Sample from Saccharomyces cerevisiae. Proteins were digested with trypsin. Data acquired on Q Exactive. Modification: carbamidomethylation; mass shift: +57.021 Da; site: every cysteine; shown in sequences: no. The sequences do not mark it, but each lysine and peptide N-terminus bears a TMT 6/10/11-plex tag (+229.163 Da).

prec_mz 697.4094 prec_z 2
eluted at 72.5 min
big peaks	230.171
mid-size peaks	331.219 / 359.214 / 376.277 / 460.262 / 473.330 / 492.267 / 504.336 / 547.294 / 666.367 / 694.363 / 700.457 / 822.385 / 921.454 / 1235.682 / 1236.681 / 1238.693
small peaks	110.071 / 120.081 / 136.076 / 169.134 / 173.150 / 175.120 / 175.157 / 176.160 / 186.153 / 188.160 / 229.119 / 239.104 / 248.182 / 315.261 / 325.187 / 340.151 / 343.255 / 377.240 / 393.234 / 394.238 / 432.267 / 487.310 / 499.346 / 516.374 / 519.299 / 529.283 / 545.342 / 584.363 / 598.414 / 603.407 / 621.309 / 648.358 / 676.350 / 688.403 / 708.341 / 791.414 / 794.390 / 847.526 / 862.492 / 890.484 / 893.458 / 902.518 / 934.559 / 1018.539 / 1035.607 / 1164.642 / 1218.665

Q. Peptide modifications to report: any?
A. No, none.

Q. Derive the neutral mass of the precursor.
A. 1392.804 Da. Working: subtract the proton mass 1.00728 from the m/z, then multiply by 2.

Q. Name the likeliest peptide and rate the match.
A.
1. ETSFPVQK (confidence 0.99)

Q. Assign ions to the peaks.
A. intact tag at 230.171 | y4+ at 700.457 | y1+ at 376.277 | b4+ at 694.363 | b3+ at 547.294 | y2+ at 504.336 | b1+ at 359.214 | a4+ at 666.367 | a1+ at 331.219 | b2+ at 460.262 | y5+ at 847.526 | b6+ at 890.484 | y7+ at 1035.607 | a3+ at 519.299 | b4-H2O+ at 676.350 | b7+ at 1018.539 | precursor-H2O++ at 688.403 | b3-H2O+ at 529.283 | y6+ at 934.559 | y3+ at 603.407 | a6+ at 862.492 | a2+ at 432.267 | b5+ at 791.414 | immonium F at 120.081 | internal-PVQ at 325.187 | y2-NH3+ at 487.310

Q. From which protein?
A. Ribosome-associated complex subunit SSZ1 (SSZ1, P38788), residues 428 to 435.

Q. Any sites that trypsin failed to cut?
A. None were missed.